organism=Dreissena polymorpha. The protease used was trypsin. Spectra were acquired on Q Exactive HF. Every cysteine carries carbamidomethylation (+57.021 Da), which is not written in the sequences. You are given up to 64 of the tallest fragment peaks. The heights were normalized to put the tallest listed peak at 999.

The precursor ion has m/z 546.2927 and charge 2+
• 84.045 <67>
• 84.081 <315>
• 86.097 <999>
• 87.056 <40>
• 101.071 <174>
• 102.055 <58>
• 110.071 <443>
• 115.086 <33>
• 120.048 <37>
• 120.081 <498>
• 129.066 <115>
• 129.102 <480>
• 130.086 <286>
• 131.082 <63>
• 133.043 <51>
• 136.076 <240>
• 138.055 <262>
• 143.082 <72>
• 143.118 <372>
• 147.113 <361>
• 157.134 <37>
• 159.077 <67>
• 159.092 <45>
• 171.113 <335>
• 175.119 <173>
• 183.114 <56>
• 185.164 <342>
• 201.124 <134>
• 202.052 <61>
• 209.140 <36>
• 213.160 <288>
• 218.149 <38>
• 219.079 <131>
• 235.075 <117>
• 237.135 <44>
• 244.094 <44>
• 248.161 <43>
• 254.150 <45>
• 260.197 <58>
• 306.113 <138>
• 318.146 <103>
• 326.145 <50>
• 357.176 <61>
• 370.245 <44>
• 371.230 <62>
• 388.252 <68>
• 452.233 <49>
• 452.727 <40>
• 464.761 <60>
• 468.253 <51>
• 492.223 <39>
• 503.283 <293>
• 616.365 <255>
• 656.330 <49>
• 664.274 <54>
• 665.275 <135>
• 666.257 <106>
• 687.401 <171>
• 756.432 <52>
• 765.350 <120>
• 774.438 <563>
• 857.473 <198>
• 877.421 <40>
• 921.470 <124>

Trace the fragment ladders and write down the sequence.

Converting the precursor at m/z 546.2927 (2+) to neutral mass gives 1090.571 Da.

We read the y series from the C-terminus, starting from water plus a proton (19.018):
y1 147.113: +128.095 = K
y2 260.197: +113.084 = L/I
y3 388.252: +128.055 = Q
y4 503.283: +115.031 = D
y5 616.365: +113.082 = L/I
y6 687.401: +71.036 = A
y7 774.438: +87.037 = S
y8 921.470: +147.032 = M(+15.99)
Last y ion to whole peptide (MH+): 170.11 = a gap that may be A + V, or G + L/I (this step gives no order)

b ladder, read from the N-terminal end, beginning with a proton (1.007):
b2 171.113: +170.106 = a gap that may be A + V, or G + L/I (this step gives no order)
b3 318.146: +147.033 = M(+15.99)

Combined: [gap 170.106]M[Oxidation]SALDQLK. These steps give only the mass of each gap. Each L may be isoleucine.

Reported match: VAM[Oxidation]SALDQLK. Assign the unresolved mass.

The gap of 170.106 is VA, calculated 170.106.
Whole peptide: calculated 1090.569 Da, measured 1090.571.

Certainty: 99%
Interpreted peaks:
147.11: y1
260.20: y2
388.25: y3
503.28: y4
616.37: y5
687.40: y6
774.44: y7
921.47: y8
171.11: b2
318.15: b3
129.10: y1-H2O
130.09: y1-NH3
370.25: y3-H2O
371.23: y3-NH3
756.43: y7-H2O
857.47: y8-CH4SO
452.23: y8-H2O^2
452.73: y8-NH3^2
254.15: b3-CH4SO
143.12: a2
131.08: internal-SA-CO
159.08: internal-SA
219.08: internal-AM[Oxidation]
235.08: internal-M[Oxidation]S
244.09: internal-DQ
306.11: internal-AM[Oxidation]S
357.18: internal-LDQ
84.05: immonium Q-NH3
84.08: immonium K-NH3
86.10: immonium L/I
101.07: immonium Q